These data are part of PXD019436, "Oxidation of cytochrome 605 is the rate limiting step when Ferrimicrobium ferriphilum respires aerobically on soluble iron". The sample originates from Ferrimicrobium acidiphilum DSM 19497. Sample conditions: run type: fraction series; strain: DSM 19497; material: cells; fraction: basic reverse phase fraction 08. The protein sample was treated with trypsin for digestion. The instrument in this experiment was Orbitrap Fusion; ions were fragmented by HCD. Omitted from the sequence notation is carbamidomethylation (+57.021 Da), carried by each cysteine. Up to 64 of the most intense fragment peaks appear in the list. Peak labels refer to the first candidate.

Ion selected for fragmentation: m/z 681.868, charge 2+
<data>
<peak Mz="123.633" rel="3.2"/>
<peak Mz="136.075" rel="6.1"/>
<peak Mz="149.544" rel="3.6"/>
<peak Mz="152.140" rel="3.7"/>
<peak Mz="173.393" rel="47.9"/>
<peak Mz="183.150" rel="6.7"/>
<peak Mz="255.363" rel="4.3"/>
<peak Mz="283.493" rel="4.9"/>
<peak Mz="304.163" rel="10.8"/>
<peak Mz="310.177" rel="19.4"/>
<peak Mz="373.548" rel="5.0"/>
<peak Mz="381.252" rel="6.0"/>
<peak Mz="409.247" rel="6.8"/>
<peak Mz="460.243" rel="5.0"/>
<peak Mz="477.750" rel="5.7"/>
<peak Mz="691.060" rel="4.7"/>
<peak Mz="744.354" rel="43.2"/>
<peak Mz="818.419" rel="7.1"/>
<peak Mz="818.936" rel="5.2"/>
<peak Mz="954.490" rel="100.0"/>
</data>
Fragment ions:
ion	m/z
y2	304.163
y6	744.354
y8	954.490
y8++	477.750
b3	310.177
b4	409.247
a4	381.252
Putative peptide: (pyro)-QVVVPLPDLDER
Match probability: 90%
Mods: cyclisation to pyroglutamate on the N-terminus
Intensity explained: 64%
Bonds covered: 4 of 11
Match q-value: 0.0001
Source protein: ATP-dependent zinc metalloprotease FtsH (ftsH1, A0A0D8FZ00)
Neutral mass: 1361.721 Da
Residues whose order the peaks leave open: Q1-V3, P5-L6, P7-D10, E11-R12